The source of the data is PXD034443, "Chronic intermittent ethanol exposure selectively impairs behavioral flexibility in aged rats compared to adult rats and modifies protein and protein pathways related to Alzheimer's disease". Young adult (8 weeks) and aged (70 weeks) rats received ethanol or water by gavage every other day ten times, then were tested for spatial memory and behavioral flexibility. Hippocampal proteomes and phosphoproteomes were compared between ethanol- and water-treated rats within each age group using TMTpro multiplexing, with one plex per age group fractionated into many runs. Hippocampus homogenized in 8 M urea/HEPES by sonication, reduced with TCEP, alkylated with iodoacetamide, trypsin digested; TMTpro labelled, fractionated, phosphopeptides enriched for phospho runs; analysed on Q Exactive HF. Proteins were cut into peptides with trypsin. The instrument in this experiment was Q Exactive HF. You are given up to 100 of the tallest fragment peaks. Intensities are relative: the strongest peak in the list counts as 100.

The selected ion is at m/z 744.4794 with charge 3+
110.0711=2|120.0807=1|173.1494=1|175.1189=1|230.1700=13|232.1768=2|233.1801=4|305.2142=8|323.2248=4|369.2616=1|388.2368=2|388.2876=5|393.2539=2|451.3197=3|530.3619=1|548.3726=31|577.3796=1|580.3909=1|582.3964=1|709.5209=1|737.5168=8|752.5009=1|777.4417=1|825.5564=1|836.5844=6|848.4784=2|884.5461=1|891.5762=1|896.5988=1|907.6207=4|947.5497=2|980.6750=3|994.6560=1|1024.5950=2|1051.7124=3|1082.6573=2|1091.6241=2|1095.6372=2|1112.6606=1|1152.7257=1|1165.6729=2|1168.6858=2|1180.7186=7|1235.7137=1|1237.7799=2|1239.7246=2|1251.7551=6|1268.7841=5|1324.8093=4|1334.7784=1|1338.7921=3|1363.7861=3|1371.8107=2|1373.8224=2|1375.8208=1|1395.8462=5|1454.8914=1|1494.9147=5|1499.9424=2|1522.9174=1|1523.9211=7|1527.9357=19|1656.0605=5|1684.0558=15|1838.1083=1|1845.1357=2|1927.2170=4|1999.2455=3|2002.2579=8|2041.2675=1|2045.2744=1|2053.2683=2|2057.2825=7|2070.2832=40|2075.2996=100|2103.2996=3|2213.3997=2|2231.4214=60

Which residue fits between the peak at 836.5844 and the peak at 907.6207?
The difference is 71.0363, which corresponds to alanine (A), residue mass 71.0371.

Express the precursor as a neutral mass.
M = (m/z − 1.00728) × 3 = 2230.416 Da.

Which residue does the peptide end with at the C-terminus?
K = lysine.

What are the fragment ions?
- tag ion, 305.2142
- b1++, 369.2616
- y1, 451.3197
- y2-H2O, 530.3619
- y2, 548.3726
- a1, 709.5209
- b1, 737.5168
- b2, 836.5844
- b3, 907.6207
- y3, 980.6750
- b4, 994.6560
- y4, 1051.7124
- a6, 1152.7257
- b6, 1180.7186
- y6, 1237.7799
- b7, 1251.7551
- y7, 1324.8093
- y8, 1395.8462
- y9, 1494.9147
- a8, 1656.0605
- b8, 1684.0558
- precursor, 2231.4214

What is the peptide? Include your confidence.
[TMTpro]-K[TMTpro]VASGEAK[TMTpro]PK[TMTpro] [0.99]

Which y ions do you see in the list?
y1, y2, y3, y4, y6, y7, y8 and y9.

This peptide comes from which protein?
Histone H1.5 (H1-5, D3ZBN0), residues 109 to 118.